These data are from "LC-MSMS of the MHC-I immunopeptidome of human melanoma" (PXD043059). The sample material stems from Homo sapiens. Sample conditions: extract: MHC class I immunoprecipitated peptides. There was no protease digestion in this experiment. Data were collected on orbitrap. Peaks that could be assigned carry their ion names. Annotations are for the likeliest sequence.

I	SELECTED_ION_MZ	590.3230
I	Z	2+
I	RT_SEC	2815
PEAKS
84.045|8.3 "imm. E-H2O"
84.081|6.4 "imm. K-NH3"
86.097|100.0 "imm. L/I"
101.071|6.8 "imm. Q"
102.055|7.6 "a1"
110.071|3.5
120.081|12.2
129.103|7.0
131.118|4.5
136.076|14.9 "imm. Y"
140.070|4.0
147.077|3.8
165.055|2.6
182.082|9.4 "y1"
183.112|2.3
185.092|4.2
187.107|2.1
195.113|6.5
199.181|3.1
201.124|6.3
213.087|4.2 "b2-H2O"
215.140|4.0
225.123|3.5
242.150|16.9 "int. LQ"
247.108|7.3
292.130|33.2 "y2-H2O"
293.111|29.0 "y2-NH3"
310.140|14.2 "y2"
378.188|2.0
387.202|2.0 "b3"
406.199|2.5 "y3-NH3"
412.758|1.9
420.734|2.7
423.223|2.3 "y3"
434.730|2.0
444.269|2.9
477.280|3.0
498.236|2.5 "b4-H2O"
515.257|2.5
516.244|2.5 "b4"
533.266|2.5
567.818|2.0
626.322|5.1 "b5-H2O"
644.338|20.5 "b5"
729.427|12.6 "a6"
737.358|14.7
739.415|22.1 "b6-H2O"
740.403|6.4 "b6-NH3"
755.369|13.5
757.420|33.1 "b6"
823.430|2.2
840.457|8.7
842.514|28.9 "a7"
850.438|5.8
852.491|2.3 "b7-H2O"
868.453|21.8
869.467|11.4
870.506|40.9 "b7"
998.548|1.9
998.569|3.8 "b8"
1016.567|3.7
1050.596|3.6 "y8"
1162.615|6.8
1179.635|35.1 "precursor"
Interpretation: ETREKILQY (almost certain)
Precursor mass error: +1.6 ppm
Intensity explained: 72%
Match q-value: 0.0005
From protein: Protein FAM184A (FAM184A, Q8NB25)
Residues: 86-94
Residues whose order the peaks leave open: T2-R3